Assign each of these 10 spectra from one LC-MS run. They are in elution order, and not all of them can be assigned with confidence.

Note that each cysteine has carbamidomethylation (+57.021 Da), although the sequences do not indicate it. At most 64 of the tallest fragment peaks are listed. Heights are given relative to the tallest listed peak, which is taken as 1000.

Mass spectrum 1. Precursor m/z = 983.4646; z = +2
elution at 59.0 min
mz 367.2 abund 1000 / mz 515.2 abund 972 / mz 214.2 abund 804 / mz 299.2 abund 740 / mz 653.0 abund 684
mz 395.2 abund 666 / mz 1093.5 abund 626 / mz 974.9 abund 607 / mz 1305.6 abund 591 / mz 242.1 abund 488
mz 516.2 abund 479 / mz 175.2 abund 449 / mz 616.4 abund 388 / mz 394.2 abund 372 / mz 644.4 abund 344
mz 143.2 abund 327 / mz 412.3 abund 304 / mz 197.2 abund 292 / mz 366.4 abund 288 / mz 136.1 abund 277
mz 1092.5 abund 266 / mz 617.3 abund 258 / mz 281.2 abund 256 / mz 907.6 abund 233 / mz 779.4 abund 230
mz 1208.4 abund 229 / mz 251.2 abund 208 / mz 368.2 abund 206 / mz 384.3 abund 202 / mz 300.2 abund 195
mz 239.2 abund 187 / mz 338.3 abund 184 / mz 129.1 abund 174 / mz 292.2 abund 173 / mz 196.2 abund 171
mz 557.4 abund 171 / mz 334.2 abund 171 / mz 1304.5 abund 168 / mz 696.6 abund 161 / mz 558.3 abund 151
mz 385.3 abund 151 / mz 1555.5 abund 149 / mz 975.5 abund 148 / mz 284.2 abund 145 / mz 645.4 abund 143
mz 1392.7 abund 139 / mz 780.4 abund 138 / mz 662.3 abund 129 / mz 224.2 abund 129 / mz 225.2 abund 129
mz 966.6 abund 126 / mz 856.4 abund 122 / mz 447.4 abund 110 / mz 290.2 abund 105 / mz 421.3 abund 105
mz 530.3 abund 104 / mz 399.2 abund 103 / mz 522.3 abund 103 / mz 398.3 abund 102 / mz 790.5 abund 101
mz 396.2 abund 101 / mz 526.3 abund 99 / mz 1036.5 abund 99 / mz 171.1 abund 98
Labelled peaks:
136.1  imm Y
175.2  y(1)
214.2  a(2)
224.2  b(2)-H2O
242.1  b(2)
281.2  b(3)-H2O
290.2  y(2)
299.2  b(3)
384.3  a(4)
394.2  b(4)-H2O
395.2  b(4)-NH3
396.2  b(4)-NH3 13C
412.3  b(4)
515.2  y(4)
557.4  b(5)-H2O
616.4  y(5)
644.4  b(6)-H2O
653.0  y(11)++
662.3  b(6)
696.6  y(12)++
779.4  y(6)
780.4  y(6) 13C
856.4  b(8)-NH3
907.6  y(7)
974.9  precursor-H2O++
1036.5  y(8)
1093.5  y(9)
1304.5  y(11)
First choice: QIGIYSPNGQ(deam)QYTPQDR
ID confidence: uncertain, 50%
Close rivals: QIGIYSPN(deam)GQQYTPQDR (uncertain, 45%)
Positional isomers that this scan does not fully resolve.

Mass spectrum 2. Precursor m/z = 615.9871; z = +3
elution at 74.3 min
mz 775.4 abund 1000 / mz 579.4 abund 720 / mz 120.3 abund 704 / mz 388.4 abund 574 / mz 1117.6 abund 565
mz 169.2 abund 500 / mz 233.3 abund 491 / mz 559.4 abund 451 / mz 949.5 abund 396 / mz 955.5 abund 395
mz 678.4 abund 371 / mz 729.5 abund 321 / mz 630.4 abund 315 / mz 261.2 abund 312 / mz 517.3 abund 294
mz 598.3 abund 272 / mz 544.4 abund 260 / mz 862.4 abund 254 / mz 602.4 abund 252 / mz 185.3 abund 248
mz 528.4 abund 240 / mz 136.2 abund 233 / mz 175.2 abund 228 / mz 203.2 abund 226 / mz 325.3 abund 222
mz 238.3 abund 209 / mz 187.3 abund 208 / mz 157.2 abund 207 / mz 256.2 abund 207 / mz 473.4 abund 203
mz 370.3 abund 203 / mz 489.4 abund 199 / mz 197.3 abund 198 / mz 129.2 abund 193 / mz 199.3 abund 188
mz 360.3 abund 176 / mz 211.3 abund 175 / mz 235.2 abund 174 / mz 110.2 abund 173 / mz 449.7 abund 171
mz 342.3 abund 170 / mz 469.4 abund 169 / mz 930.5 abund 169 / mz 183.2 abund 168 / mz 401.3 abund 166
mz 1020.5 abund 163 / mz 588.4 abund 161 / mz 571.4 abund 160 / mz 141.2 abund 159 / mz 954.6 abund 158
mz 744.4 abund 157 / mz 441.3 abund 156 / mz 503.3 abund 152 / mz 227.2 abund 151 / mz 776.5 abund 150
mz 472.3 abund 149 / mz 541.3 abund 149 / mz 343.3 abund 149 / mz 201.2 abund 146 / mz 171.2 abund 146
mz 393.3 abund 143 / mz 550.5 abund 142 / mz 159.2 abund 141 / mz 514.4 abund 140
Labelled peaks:
120.3  imm F
157.2  y(1)-H2O
175.2  y(1)
197.3  y(2)++
233.3  a(2)
261.2  b(2)
388.4  y(6)++
393.3  y(2)
449.7  b(10)++
489.4  a(6)
517.3  b(6)
550.5  y(10)-H2O++
559.4  y(10)++
579.4  y(4)
602.4  a(7)
630.4  b(7)
678.4  y(5)
729.5  b(8) or y(14)++
775.4  y(6)
776.5  y(6) 13C
862.4  y(7)
949.5  y(8)
1020.5  y(9)
1117.6  y(10)
First choice: LFAGAGIVPASSPVGEW(diox)R
ID confidence: probable, 90%
Calculated mass: 1844.9421 Da | Precursor error: -1.4 ppm | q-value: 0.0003

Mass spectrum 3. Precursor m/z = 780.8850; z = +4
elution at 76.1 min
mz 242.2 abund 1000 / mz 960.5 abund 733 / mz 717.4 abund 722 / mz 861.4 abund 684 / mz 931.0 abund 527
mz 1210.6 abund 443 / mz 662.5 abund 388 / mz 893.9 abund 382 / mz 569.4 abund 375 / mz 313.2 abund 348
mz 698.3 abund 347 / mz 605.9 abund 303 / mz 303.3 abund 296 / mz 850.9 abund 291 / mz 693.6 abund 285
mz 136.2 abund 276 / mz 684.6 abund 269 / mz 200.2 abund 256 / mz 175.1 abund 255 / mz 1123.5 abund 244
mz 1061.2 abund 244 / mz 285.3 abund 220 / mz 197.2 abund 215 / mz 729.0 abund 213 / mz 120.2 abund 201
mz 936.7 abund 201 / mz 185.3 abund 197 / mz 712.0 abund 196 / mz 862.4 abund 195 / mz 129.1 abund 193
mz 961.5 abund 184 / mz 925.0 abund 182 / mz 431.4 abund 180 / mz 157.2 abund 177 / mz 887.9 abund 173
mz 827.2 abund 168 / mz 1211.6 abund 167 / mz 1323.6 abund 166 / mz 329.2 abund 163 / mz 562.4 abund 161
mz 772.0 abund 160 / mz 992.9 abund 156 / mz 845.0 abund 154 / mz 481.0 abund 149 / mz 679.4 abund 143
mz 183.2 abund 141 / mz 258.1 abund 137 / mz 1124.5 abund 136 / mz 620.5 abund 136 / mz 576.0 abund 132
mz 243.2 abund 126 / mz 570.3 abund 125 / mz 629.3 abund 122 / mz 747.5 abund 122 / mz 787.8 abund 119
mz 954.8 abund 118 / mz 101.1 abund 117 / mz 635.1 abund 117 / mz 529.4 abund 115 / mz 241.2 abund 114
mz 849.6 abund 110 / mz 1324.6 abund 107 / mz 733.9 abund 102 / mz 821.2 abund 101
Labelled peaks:
101.1  a(2)
120.2  imm F
129.1  b(2)
136.2  imm Y
157.2  y(1)-H2O or b(4)++
175.1  y(1)
242.2  b(3)
303.3  y(2)
313.2  b(4)
431.4  y(6)++
481.0  y(7)++
562.4  y(8)++
569.4  y(4)
605.9  y(9)++
662.5  y(10)++
698.3  y(5)
712.0  b(14)++ or y(11)++
747.5  y(12)++
821.2  y(13)++ or y(21)-H2O+++
827.2  y(21)+++
849.6  y(14)++ or b(17)++
850.9  y(22)+++
861.4  y(6)
862.4  y(6) 13C
893.9  y(23)+++
936.7  y(24)+++
960.5  y(7)
961.5  y(7) 13C
1061.2  y(18)++
1123.5  y(8)
1124.5  y(8) 13C
1210.6  y(9)
1323.6  y(10)
1324.6  y(10) 13C
First choice: GALAQEATQEHGTQGFAVLSYVYEHEKR isolated at M+1
ID confidence: secure, 99%
Calculated mass: 3118.5108 Da | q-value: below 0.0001

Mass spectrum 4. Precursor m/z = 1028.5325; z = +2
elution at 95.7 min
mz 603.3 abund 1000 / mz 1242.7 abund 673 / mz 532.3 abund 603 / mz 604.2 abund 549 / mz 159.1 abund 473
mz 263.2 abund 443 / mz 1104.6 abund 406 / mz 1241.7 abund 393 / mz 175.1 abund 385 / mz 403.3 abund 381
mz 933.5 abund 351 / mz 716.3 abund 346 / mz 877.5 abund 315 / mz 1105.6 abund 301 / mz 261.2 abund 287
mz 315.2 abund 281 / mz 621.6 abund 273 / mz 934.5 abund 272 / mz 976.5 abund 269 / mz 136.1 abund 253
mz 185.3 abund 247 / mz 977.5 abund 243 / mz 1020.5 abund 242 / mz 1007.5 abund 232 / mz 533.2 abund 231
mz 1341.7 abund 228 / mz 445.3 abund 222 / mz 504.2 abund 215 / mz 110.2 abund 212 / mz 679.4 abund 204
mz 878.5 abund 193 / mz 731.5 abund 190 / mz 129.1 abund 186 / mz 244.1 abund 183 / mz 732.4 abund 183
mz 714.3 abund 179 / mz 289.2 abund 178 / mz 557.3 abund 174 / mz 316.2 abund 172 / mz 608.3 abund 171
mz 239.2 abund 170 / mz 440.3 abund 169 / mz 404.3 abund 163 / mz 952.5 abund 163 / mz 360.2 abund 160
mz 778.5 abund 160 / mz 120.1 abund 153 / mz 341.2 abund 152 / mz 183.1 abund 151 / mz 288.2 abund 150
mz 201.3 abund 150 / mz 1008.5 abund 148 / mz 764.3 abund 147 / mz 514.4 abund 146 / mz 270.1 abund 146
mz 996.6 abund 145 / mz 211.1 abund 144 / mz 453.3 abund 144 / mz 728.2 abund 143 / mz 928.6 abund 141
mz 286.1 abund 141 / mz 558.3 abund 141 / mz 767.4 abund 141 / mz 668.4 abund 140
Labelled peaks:
110.2  imm H
120.1  imm F
136.1  imm Y
175.1  y(1)
261.2  a(2)
286.1  y(3)-NH3
289.2  b(2)
403.3  b(3)
445.3  y(5)
504.2  a(4)
532.3  b(4)
533.2  b(4) 13C
603.3  b(5)
608.3  y(6)
621.6  y(12)++
679.4  y(7)
716.3  b(6)
778.5  y(8)
877.5  y(9)
878.5  y(9) 13C
952.5  b(8)
976.5  y(10)
1104.6  y(11)
1105.6  y(11) 13C
1241.7  y(12)
First choice: (+26)-DFNEALVHQVVVAYAAGAR
ID confidence: probable, 85%
Calculated mass: 2055.0538 Da | Precursor error: -1.6 ppm | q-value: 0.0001

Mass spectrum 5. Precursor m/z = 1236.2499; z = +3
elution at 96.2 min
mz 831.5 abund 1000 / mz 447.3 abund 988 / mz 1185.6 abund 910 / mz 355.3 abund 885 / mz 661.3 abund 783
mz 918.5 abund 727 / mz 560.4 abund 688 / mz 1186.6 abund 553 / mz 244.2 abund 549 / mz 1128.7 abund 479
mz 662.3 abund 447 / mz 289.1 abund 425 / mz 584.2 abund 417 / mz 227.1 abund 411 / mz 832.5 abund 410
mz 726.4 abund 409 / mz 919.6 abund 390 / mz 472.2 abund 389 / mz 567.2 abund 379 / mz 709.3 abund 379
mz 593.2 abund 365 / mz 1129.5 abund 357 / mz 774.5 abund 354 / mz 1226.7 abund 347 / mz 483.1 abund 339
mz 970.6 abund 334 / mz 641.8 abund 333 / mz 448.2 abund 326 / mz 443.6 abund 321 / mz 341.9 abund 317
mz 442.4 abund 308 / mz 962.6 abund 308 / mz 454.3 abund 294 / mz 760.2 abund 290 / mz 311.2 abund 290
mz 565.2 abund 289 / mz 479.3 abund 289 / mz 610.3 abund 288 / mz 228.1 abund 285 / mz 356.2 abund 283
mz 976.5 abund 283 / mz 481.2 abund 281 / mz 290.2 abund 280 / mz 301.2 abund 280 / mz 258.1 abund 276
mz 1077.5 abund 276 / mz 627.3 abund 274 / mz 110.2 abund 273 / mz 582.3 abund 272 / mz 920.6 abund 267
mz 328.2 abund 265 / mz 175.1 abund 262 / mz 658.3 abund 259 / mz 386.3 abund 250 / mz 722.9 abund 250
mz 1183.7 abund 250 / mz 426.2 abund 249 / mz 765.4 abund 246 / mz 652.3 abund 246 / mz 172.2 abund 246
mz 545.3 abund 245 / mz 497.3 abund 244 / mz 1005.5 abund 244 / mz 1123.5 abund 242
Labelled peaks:
110.2  imm H
172.2  b(2)
175.1  y(1)
289.1  y(3)
447.3  y(5)
448.2  y(5) 13C
481.2  b(5)-H2O
545.3  b(10)++
560.4  y(6)
610.3  b(6)-NH3
627.3  b(6)
661.3  y(7)
662.3  y(7) 13C
709.3  b(7)-NH3
726.4  b(7)
774.5  y(8)
831.5  y(9)
832.5  y(9) 13C
918.5  y(10)
919.6  y(10) 13C
1128.7  y(12)
1129.5  y(12) 13C
1185.6  y(13)
1186.6  y(13) 13C
First choice: GNTPEQVPEHM(ox)ASLWGDYTFN(deam)QGPLSGLTLGTGGR isolated at M+2
ID confidence: favoured, 65%
Close rivals: GNTPEQVPEHM(ox)ASLWGDYTFNQ(deam)GPLSGLTLGTGGR isolated at M+2 (outside chance, 20%); GNTPEQVPEHM(ox)ASLWGDYTFNQGPLSGLTLGTGGR isolated at M+3 (outside chance, 5%)
The 1 Da shift has two readings: isotope or deamidation.

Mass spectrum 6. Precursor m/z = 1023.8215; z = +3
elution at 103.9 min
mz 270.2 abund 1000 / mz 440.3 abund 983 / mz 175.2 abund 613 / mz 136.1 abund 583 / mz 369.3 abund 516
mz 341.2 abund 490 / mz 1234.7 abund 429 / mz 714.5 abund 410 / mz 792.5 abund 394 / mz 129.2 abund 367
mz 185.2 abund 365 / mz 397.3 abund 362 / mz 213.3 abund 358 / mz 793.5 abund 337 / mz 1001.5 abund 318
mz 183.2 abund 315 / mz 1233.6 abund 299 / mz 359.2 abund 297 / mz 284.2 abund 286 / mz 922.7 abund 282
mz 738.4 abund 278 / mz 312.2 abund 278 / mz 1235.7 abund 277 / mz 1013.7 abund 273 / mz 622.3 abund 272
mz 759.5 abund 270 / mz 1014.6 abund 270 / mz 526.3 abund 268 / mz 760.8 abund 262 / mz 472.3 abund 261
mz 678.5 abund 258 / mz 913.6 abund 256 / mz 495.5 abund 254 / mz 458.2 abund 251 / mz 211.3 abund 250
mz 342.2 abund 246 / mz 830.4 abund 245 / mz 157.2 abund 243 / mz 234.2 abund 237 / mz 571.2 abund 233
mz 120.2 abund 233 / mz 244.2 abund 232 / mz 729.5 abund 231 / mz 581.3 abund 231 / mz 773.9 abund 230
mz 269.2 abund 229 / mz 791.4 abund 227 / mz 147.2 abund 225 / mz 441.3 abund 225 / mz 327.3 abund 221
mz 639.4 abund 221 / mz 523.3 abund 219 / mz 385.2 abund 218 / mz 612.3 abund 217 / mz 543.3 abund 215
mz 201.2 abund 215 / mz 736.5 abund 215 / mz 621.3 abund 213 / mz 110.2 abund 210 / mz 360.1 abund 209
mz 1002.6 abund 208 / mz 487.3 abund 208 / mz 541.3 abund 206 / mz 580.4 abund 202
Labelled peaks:
110.2  imm H
120.2  imm F
129.2  a(2)
157.2  b(2)
175.2  y(1)
185.2  y(3)++ or b(4)++
270.2  b(3)
312.2  y(2)
369.3  b(4) or y(3)
440.3  y(4) or b(5)
612.3  y(6)
759.5  y(7)
830.4  y(8)
913.6  y(18)++
1001.5  y(10)
1002.6  y(10) 13C
1013.7  y(20)++
First choice: GVIVAMTLEEAEAAVHDM(ox)LAGNAFGDAGHR isolated at M+1
ID confidence: probable, 95%
Calculated mass: 3067.4492 Da | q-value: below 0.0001

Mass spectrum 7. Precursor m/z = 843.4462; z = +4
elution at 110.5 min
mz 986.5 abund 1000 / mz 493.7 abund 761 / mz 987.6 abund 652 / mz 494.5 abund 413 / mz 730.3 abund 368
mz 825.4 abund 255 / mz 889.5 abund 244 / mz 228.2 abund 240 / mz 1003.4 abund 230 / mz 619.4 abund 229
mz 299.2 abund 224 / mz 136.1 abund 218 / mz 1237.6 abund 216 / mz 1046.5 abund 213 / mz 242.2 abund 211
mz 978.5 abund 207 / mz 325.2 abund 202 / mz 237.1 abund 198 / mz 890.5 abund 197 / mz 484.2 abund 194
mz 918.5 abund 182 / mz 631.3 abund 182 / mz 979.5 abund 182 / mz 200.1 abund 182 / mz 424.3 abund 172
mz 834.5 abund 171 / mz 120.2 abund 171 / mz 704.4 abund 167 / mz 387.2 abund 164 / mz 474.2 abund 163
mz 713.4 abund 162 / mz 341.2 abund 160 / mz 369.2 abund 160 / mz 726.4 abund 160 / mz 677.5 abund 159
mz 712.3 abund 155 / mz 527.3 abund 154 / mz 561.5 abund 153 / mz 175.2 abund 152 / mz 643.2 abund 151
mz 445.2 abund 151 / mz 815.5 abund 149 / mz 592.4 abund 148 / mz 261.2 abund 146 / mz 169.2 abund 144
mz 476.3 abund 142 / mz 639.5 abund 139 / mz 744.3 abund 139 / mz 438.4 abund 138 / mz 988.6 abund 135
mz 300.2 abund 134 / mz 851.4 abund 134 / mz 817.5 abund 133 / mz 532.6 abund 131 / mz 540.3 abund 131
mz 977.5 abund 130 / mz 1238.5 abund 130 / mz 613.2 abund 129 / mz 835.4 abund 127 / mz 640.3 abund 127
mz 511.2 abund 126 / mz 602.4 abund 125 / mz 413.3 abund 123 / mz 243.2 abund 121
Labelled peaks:
136.1  imm Y
175.2  y(1)
237.1  a(2)
445.2  y(7)++
493.7  y(8)++
677.5  y(5)
889.5  y(7)
986.5  y(8)
987.6  y(8) 13C
1003.4  y(18)++
First choice: TYEEQLQSSGLEPAPINVSLNLPPDLYLLR isolated at M+1
ID confidence: uncertain, 60%

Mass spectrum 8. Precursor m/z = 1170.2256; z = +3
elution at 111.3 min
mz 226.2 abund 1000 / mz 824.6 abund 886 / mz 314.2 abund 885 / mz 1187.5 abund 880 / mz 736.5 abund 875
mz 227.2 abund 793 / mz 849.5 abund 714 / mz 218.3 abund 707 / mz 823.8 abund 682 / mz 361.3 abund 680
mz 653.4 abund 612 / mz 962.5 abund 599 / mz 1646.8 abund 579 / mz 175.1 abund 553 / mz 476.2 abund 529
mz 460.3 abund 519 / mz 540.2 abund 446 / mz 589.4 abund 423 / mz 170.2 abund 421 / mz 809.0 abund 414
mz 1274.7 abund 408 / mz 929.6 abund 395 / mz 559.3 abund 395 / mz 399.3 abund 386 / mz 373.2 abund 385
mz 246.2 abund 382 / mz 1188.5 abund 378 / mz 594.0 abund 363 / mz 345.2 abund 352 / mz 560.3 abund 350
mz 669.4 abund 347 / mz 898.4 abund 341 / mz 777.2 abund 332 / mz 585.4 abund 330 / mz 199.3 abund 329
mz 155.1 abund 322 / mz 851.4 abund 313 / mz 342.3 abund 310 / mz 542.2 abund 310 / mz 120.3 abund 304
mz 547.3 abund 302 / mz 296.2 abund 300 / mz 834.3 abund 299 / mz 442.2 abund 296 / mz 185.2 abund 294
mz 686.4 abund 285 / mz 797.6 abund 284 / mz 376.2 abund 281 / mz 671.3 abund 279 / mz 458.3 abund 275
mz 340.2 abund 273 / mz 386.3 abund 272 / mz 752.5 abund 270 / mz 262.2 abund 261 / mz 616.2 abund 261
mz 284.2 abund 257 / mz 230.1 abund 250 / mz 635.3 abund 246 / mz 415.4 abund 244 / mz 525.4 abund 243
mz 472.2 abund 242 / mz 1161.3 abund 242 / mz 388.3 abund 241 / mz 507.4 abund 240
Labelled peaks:
120.3  imm F
175.1  y(1)
218.3  a(2)
246.2  b(2)
361.3  y(3)
458.3  y(4)-H2O
472.2  b(4)
476.2  y(4)
559.3  b(5)
589.4  y(5)
736.5  y(6)
823.8  y(15)++
849.5  y(7)
898.4  b(8)
962.5  y(8)
1161.3  b(21)++
1187.5  y(10)
1188.5  y(10) 13C
1274.7  y(11)
1646.8  y(15)
First choice: NMPESPEIFEQAM(ox)NNLPGAFSPQLLFLDADR isolated at M+1
ID confidence: probable, 90%
Calculated mass: 3506.6486 Da | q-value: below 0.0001

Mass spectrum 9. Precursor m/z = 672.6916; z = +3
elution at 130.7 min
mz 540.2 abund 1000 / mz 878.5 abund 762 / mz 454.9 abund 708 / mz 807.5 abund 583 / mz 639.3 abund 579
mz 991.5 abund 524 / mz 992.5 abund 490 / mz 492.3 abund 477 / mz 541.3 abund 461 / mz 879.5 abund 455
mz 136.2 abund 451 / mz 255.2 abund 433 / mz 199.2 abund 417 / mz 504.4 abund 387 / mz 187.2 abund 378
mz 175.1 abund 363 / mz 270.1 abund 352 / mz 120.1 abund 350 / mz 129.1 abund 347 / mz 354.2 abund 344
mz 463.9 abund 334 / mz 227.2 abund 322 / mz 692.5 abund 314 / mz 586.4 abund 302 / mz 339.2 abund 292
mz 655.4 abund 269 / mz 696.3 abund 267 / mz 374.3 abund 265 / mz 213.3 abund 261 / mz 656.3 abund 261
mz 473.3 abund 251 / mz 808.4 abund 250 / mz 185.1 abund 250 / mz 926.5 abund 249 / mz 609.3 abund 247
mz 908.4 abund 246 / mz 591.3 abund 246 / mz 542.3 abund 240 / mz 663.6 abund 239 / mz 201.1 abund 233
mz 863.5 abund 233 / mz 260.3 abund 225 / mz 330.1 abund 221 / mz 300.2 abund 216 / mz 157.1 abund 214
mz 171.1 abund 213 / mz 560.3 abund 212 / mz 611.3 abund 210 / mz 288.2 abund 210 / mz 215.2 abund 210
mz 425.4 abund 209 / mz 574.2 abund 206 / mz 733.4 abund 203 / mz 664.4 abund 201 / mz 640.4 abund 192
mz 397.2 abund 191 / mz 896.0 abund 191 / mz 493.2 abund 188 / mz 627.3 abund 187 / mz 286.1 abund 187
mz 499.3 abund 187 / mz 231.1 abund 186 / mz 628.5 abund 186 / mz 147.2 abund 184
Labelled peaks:
120.1  imm F
157.1  y(1)-H2O
175.1  y(1)
227.2  a(2)
255.2  b(2)
288.2  y(2)
354.2  b(3)
397.2  a(4)
454.9  b(9)-H2O++
463.9  b(9)++
492.3  y(4)
493.2  y(4) 13C
504.4  b(10)-H2O++
540.2  b(5)
541.3  b(5) 13C
591.3  y(5)
639.3  b(6)
640.4  b(6) 13C
692.5  y(6)
696.3  b(7)
807.5  y(7)
808.4  y(7) 13C
878.5  y(8)
879.5  y(8) 13C
926.5  b(9)
991.5  y(9)
First choice: (+26)-IDVADVGETVLADTVGFIR
ID confidence: probable, 85%
Calculated mass: 2015.0575 Da | Precursor error: -2.3 ppm | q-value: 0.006

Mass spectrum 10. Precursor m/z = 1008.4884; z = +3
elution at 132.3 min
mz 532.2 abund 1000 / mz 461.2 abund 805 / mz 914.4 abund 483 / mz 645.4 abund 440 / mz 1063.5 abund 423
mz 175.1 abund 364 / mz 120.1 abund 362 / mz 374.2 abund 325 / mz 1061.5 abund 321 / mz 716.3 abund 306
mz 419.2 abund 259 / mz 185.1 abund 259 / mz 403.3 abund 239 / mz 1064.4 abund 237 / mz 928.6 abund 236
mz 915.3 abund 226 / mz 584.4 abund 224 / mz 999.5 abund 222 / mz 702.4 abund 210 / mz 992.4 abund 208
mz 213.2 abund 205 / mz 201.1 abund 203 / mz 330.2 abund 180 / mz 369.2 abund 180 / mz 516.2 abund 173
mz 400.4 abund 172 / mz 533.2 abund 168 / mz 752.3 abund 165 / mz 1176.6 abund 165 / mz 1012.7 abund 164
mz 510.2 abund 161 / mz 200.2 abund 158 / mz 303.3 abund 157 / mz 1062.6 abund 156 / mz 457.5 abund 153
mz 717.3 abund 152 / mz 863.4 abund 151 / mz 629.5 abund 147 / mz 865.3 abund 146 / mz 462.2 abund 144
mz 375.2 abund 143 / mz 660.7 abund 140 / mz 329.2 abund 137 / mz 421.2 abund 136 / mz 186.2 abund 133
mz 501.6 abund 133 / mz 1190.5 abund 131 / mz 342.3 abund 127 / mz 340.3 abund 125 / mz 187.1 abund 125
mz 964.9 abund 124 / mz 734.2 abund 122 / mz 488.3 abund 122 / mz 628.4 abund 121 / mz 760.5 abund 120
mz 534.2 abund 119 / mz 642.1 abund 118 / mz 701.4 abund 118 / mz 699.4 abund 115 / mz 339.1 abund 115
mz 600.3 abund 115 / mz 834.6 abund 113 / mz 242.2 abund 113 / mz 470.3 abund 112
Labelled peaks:
120.1  imm F
175.1  y(1)
303.3  y(2)
374.2  y(3)
421.2  b(4)
461.2  y(4)
462.2  y(4) 13C
516.2  b(5)-H2O
532.2  y(5)
533.2  y(5) 13C
645.4  y(6)
716.3  y(7)
752.3  b(6)
760.5  b(13)++
863.4  y(8)
865.3  b(7)
992.4  y(9)
1063.5  y(10)
1064.4  y(10) 13C
1176.6  y(11)
1190.5  b(21)++
First choice: DAFSLW(diox)LNQNVQAAEQLAEM(ox)AIASAQR
ID confidence: probable, 90%
Calculated mass: 3022.4454 Da | Precursor error: -0.7 ppm | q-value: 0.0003

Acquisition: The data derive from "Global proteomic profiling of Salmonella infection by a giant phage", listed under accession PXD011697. Digestion protease: trypsin. The peptides were measured on Orbitrap Fusion Lumos. MS2 resolution: low (0.5 m/z tolerance).